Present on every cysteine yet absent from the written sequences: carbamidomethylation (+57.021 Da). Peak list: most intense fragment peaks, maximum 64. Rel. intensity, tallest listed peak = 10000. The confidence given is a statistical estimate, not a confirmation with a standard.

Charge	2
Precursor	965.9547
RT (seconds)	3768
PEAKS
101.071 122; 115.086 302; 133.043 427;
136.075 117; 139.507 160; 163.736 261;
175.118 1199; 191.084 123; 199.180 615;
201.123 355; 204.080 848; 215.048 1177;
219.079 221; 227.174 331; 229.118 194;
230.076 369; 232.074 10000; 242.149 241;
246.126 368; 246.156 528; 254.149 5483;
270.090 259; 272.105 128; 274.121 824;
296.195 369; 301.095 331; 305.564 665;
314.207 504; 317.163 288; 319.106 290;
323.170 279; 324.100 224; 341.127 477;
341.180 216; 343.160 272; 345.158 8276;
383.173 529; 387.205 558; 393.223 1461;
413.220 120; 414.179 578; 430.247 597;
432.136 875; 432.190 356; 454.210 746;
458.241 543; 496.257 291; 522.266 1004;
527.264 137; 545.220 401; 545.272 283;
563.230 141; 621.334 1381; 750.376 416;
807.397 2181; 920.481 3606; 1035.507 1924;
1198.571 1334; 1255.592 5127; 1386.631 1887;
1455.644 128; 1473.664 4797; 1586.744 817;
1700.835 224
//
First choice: ACLISMGYDLGEVEFAR
Confidence: 99%
PTMs: only the fixed ones | Formula: C84H131N21O27S2 | Matched intensity: 78% | Precursor neutral mass: 1929.895 Da | Order taken from the database: A1-C2
Peak assignments: 175.118 y(1) | 246.156 y(2) | 393.223 y(3) | 522.266 y(4) | 621.334 y(5) | 750.376 y(6) | 807.397 y(7) | 920.481 y(8) | 1035.507 y(9) | 1198.571 y(10) | 1255.592 y(11) | 1386.631 y(12) | 1473.664 y(13) | 1586.744 y(14) | 232.074 b(2) | 345.158 b(3) | 458.241 b(4) | 545.272 b(5) | 1455.644 y(13)-18 | 527.264 b(5)-18 | 204.080 a(2) | 317.163 a(3) | 430.247 a(4) | 191.084 internal-SM-28 | 199.180 internal-LI-28 | 201.123 internal-IS | 219.079 internal-SM | 227.174 internal-LI | 229.118 internal-DL | 246.126 internal-CL-28 | 274.121 internal-CL | 296.195 internal-LIS-18 | 314.207 internal-LIS | 387.205 internal-CLI | 133.043 C(cam) immonium | 136.075 Y immonium

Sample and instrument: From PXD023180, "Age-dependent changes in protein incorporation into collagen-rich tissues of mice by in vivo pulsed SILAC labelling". The sample was obtained from Mus musculus. Recorded for this sample: treatment: pulsed SILAC heavy lysine diet. The proteins were cleaved with trypsin. Fragment ions were generated by HCD.